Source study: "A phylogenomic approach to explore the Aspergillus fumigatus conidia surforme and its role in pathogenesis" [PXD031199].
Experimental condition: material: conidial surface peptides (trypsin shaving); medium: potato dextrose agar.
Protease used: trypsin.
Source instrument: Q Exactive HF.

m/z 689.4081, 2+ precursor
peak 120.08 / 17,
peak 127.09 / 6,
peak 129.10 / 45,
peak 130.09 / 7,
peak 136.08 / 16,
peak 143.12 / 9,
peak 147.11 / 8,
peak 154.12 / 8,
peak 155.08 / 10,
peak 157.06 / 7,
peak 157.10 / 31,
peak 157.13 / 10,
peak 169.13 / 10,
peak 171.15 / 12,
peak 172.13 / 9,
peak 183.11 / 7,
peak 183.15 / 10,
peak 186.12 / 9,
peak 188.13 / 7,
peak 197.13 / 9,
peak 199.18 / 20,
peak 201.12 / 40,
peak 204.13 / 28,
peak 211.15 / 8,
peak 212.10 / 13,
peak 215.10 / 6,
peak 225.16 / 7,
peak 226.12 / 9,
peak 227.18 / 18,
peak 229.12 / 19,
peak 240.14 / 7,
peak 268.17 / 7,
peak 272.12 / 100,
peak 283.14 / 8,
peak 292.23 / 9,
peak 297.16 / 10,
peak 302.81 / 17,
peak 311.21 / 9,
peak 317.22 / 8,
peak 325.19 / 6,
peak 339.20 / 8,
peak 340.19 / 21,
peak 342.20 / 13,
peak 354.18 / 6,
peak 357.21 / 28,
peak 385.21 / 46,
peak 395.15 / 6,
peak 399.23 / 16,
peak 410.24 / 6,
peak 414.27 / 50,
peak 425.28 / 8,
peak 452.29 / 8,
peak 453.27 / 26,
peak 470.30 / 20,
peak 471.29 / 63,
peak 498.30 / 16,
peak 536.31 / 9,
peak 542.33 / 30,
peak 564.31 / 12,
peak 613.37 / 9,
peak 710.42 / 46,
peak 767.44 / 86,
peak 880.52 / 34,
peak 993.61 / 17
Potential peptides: {"GVDILLGPAAGPLGK": 0.99}
PTMs: none | Elemental formula: C63H108N16O18 | Theoretical neutral mass: 1376.8028 Da | Precursor error: -0.8 ppm | Matched intensity: 74% | Bonds covered: 13 of 14 | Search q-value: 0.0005 | Measured neutral mass: 1376.802 Da | Order not shown by the fragments: G1-V2
Peak assignments: internal GP-CO 127.09; a2 129.10; y1-NH3 130.09; y1 147.11; internal GP 155.08; b2 157.10; internal PL-CO 183.15; y2-H2O 186.12; internal IL-CO 199.18; internal DI-CO 201.12; y2 204.13; internal PL 211.15; internal VD 215.10; internal GPA 226.12; internal IL 227.18; internal DI 229.12; internal PAA 240.14; internal LGP 268.17; b3 272.12; internal GPAA 297.16; y3 317.22; internal GPLG 325.19; internal LGPA 339.20; internal DIL 342.20; a4 357.21; b4 385.21; y4 414.27; a5 470.30; y5 471.29; b5 498.30; y6 542.33; y7 613.37; y8 710.42; y9 767.44; y10 880.52; y11 993.61